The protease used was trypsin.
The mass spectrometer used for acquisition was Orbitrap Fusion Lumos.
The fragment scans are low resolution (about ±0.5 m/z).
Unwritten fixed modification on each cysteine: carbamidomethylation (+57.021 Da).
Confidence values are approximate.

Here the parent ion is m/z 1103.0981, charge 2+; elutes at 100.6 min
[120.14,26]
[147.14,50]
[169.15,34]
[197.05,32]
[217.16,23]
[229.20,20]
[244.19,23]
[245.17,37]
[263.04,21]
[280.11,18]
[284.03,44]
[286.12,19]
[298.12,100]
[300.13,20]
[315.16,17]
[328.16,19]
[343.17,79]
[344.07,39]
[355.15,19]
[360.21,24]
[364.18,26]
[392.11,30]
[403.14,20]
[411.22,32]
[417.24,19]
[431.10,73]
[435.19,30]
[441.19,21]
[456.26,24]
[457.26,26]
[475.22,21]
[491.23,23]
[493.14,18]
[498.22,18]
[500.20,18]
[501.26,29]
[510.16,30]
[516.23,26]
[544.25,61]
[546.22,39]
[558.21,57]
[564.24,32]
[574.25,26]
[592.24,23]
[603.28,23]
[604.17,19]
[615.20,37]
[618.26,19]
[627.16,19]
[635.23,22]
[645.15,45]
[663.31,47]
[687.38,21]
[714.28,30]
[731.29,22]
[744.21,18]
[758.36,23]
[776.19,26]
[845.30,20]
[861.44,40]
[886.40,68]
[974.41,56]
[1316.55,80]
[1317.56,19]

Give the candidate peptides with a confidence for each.
ATFDEVILPVYAPADFIPVK, probability 0.99

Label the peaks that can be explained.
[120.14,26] immonium F
[147.14,50] y_1
[169.15,34] unknown
[197.05,32] unknown
[217.16,23] unknown
[229.20,20] y_2-NH3
[244.19,23] unknown
[245.17,37] unknown
[263.04,21] unknown
[280.11,18] unknown
[284.03,44] unknown
[286.12,19] unknown
[298.12,100] unknown
[300.13,20] unknown
[315.16,17] unknown
[328.16,19] unknown
[343.17,79] y_3
[344.07,39] unknown
[355.15,19] unknown
[360.21,24] unknown
[364.18,26] unknown
[392.11,30] unknown
[403.14,20] unknown
[411.22,32] unknown
[417.24,19] b_4-H2O
[431.10,73] unknown
[435.19,30] b_4
[441.19,21] unknown
[456.26,24] y_4
[457.26,26] unknown
[475.22,21] unknown
[491.23,23] unknown
[493.14,18] unknown
[498.22,18] unknown
[500.20,18] unknown
[501.26,29] unknown
[510.16,30] unknown
[516.23,26] unknown
[544.25,61] unknown
[546.22,39] b_5-H2O
[558.21,57] unknown
[564.24,32] b_5
[574.25,26] unknown
[592.24,23] unknown
[603.28,23] y_5
[604.17,19] unknown
[615.20,37] unknown
[618.26,19] unknown
[627.16,19] unknown
[635.23,22] a_6
[645.15,45] unknown
[663.31,47] b_6
[687.38,21] unknown
[714.28,30] unknown
[731.29,22] unknown
[744.21,18] unknown
[758.36,23] b_7-H2O
[776.19,26] unknown
[845.30,20] unknown
[861.44,40] a_8
[886.40,68] y_8 or y_16++
[974.41,56] unknown
[1316.55,80] y_12
[1317.56,19] y_12 isotope

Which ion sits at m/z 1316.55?
The peak at m/z 1316.55 is y_12: the last 12 residues (PVYAPADFIPVK), charge 1+.

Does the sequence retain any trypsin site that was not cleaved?
Missed cleavages: none.